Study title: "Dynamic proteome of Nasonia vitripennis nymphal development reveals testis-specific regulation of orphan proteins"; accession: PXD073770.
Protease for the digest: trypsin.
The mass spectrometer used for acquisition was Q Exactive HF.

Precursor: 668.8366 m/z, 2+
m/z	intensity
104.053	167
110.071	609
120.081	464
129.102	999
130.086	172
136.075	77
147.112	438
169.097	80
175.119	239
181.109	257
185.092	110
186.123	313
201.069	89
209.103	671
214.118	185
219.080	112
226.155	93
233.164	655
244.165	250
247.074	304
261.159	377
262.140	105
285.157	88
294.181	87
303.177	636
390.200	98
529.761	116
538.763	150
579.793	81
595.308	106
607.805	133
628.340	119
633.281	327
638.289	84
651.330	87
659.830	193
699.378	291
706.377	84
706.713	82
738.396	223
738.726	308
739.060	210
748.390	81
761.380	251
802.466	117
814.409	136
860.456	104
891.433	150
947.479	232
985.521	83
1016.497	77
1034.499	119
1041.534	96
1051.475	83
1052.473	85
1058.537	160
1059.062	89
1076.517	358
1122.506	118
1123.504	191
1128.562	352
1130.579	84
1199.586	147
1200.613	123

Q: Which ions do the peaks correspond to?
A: y1 175.119, y2 303.177, y5 628.340, y6 699.378, y7 814.409, y9 1041.534, y10 1128.562, b2 209.103, b6 638.289, a2 181.109, prec-H2O^2+ 659.830, Imm-H 110.071

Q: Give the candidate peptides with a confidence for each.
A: HASNIDAPLDQR
Assignment confidence: firm, 98%
Another precursor seems to contribute: FLESVKGENADK (2+, m/z 668.84): y1 147.112, b2 261.159, y2 262.140, b3 390.200, y6 633.281, y7 761.380, y9 947.479, y10 1076.517